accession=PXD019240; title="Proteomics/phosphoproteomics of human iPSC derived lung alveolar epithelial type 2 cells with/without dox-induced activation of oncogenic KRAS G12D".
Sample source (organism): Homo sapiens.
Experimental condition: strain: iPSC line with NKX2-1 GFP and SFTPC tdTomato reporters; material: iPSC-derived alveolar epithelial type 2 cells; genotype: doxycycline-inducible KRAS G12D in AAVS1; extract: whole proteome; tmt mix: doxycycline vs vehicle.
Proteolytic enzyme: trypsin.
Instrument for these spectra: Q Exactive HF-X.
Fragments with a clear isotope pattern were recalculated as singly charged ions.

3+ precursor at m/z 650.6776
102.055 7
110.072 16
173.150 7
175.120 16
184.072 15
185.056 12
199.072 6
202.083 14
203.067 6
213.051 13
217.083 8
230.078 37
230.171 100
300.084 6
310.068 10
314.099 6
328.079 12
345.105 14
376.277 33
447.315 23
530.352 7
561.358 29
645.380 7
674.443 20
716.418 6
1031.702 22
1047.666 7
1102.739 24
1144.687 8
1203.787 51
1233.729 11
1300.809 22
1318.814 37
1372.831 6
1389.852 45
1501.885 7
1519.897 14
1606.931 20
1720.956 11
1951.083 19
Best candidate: NDDSEADTAK[TMT6plex]LNAK[TMT6plex] (99%)
Chemical formula: C75[13C]8H138N20[15N]2O31; Calculated mass: 1949.0107 Da; Precursor error: +0.1 ppm; Matched intensity: 77%; Bond coverage: 11 of 13; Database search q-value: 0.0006; Species: Homo sapiens; Measured neutral mass: 1949.011 Da; Stretches of unproven order: N1-D2, S4-E5
Fragment assignments:
mz,ion
376.277,y1 +K[TMT6plex]
447.315,y2 +A
561.358,y3 +N
674.443,y4 +L
1031.702,y5 +K[TMT6plex]
1102.739,y6 +A
1203.787,y7 +T
1318.814,y8 +D
1389.852,y9 +A
1720.956,y12 +DSE
230.078,b2 +ND
345.105,b3 +D
1300.809,y8-H2O
1372.831,y9-NH3
213.051,b2-NH3
328.079,b3-NH3
202.083,a2
185.056,internal-DS-H2O
199.072,internal-SE-H2O
203.067,internal-DS
217.083,internal-SE
530.352,internal-TAK[TMT6plex]
645.380,internal-DTAK[TMT6plex]
102.055,imm(E)
230.171,tag ion